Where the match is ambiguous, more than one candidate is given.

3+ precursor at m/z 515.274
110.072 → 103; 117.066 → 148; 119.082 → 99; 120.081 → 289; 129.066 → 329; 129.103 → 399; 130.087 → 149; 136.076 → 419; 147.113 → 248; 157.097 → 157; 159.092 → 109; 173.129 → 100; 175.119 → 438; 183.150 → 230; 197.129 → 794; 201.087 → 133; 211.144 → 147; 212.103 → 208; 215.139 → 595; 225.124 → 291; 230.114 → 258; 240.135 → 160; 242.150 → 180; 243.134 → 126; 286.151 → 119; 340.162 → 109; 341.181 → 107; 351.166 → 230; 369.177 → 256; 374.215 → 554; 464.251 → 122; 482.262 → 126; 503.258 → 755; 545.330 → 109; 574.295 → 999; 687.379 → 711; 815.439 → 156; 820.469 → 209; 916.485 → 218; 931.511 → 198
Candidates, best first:
1. EIGSLQTQLAEAQR [near certain, 99%]
Modifications: none
Calculated mass: 1542.8002 Da
Explained intensity: 55%
Bond coverage: 8 of 13
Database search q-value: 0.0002
Measured neutral mass: 1542.800 Da
Residues whose order the peaks leave open: E1-I2, G3-Q6, A12-Q13
Assigned peaks:
110.072 → 103 n/a; 117.066 → 148 n/a; 119.082 → 99 n/a; 120.081 → 289 n/a; 129.066 → 329 n/a; 129.103 → 399 n/a; 130.087 → 149 n/a; 136.076 → 419 n/a; 147.113 → 248 n/a; 157.097 → 157 n/a; 159.092 → 109 n/a; 173.129 → 100 n/a; 175.119 → 438 y(1); 183.150 → 230 n/a; 197.129 → 794 n/a; 201.087 → 133 int AE; 211.144 → 147 n/a; 212.103 → 208 int QT-H2O; 215.139 → 595 a(2); 225.124 → 291 b(2)-H2O; 230.114 → 258 int QT; 240.135 → 160 n/a; 242.150 → 180 int LQ; 243.134 → 126 b(2); 286.151 → 119 y(2)-NH3; 340.162 → 109 n/a; 341.181 → 107 n/a; 351.166 → 230 n/a; 369.177 → 256 b(4)-H2O; 374.215 → 554 y(3); 464.251 → 122 n/a; 482.262 → 126 b(5)-H2O; 503.258 → 755 y(4); 545.330 → 109 n/a; 574.295 → 999 y(5); 687.379 → 711 y(6); 815.439 → 156 y(7); 820.469 → 209 n/a; 916.485 → 218 y(8); 931.511 → 198 n/a

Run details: For digestion, trypsin was used. Spectrometer: Q Exactive.